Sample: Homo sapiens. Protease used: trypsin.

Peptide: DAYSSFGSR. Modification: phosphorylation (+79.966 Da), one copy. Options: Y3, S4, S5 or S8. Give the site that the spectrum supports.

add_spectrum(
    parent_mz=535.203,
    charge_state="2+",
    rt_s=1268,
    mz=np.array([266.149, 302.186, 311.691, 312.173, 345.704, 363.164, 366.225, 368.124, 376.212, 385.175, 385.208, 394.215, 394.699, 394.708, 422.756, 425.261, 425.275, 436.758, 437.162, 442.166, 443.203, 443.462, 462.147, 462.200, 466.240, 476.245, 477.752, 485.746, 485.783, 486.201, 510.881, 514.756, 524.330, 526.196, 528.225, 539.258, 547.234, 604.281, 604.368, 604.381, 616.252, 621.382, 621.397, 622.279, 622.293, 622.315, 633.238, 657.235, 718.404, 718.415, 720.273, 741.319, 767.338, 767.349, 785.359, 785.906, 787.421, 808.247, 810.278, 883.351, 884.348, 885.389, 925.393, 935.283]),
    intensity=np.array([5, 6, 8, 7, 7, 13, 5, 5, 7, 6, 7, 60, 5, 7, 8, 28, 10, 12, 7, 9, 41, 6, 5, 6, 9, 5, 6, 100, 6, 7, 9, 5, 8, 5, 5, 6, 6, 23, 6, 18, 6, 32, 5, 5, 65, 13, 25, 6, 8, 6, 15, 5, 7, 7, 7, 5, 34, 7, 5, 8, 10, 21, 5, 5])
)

Evidence: b4 at 437.162 and y5 at 633.238. Fits S5. Does not fit S4. b4 at 437.162, y5 at 633.238 and y6 at 720.273 will fit S5 but will not fit Y3. The observation of y4 at 466.240 and b7 at 808.247 is consistent with S5 and inconsistent with S8. Result: site S5, DAYSS[+79.9663]FGSR.

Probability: 90%
Runners-up: DAYSSFGS[+79.9663]R: 5%
Peak labels, taking the likeliest candidate:
b4 437.16
y7(2+) 442.17
y4 466.24
precursor-H2O(2+) 526.20
y6-H3PO4 622.29
y5 633.24
y6 720.27
y7-H3PO4 785.36
b7 808.25
y7 883.35